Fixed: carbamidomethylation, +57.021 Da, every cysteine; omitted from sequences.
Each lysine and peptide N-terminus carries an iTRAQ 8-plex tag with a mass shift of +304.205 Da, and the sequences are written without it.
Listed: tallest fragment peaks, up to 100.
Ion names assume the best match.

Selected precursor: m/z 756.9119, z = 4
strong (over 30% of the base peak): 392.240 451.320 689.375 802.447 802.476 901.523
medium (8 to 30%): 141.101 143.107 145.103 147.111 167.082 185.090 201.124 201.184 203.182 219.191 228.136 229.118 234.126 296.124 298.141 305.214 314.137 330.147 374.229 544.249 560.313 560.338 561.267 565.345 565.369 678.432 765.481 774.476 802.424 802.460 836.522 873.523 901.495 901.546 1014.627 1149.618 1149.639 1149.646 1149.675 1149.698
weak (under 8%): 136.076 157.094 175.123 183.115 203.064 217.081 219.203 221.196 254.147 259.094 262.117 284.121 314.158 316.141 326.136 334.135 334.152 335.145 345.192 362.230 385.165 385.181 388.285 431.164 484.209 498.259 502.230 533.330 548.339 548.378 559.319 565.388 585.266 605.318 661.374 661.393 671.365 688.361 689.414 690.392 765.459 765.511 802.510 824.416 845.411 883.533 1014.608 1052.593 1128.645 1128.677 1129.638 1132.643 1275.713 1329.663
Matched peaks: {"y1": 451.32, "y2": 565.37, "y3": 678.43, "y4": 765.48, "y5": 836.52, "y7": 1052.59, "y8": 1149.64, "b1": 392.24, "b3": 560.34, "b4": 689.38, "b5": 802.46, "b6": 901.52, "b7": 1014.61, "b8": 1128.65, "b9": 1275.71, "y2-NH3": 548.34, "b4-H2O": 671.37, "b6-H2O": 883.53, "int. PAE": 298.14, "cleaved tag": 305.21}
Peptide call: SPAELVLNFADLDSVPSEASLNK
Reliability: very strong
Alternative assignments: none found
Modified residues: only the fixed ones; Molecular formula: C120[13C]14H218N32[15N]2O44; Calculated monoisotopic mass: 3023.6277 Da; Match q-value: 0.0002; Neutral mass: 3023.618 Da

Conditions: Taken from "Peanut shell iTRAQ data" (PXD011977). The origin of the sample is Arachis hypogaea. Sample conditions: run type: fraction series; material: shell; extract: high-pH reversed-phase peptide fraction; itraq channels: mixed treatment conditions. Protease used: trypsin. Instrument for these spectra: TripleTOF 5600.